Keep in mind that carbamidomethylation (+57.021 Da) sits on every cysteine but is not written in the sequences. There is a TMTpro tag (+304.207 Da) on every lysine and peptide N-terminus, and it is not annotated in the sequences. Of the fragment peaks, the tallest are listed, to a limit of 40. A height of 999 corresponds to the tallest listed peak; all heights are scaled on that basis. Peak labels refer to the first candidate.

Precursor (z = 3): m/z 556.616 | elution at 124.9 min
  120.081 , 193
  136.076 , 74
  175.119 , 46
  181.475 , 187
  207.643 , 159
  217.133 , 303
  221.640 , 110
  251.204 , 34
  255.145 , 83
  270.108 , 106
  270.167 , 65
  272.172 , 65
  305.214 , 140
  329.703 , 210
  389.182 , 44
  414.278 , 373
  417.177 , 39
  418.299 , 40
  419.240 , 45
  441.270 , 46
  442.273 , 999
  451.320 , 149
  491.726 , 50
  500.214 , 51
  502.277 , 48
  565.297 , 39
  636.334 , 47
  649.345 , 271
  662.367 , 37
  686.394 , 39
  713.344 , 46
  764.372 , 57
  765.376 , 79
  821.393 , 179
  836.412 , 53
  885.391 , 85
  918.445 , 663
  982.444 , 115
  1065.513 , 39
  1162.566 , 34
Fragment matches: y1 +R 175.119; y2 +P 272.172; y3 +F 419.240; y5 +FM[+15.9949] 713.344; y7 +GD 885.391; y8 +P 982.444; y8^2+ 491.726; b1 +H 442.273; b1^2+ 221.640; b2^2+ +P 270.167; b3 +F 686.394; y2-NH3 255.145; y4-CH4SO 502.277; y5-CH4SO 649.345; y6-CH4SO 764.372; y7-CH4SO 821.393; y8-CH4SO 918.445; y9-CH4SO 1065.513; y10-CH4SO 1162.566; a1 414.278; int. PGD 270.108; int. FPGD 417.177; imm. F 120.081; whole tag 305.214
Proposed sequence: HPFPGDFM[+15.9949]FPR - 99%
Modified residues: oxidation on M8; Molecular formula: C73[13C]7H111N17[15N]2O18S; Calculated monoisotopic mass: 1666.8251 Da; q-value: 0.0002; Protein: Neural cell adhesion molecule L1-like protein (Chl1, P70232); Species: Mus musculus; Residues the ladder does not order: G5-D6, F7-M8

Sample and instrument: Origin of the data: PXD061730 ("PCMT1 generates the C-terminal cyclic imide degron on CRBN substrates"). Species listed for the study: Homo sapiens and Mus musculus. The digest was prepared with trypsin. MS2 spectra: HCD, acquired on Orbitrap Eclipse.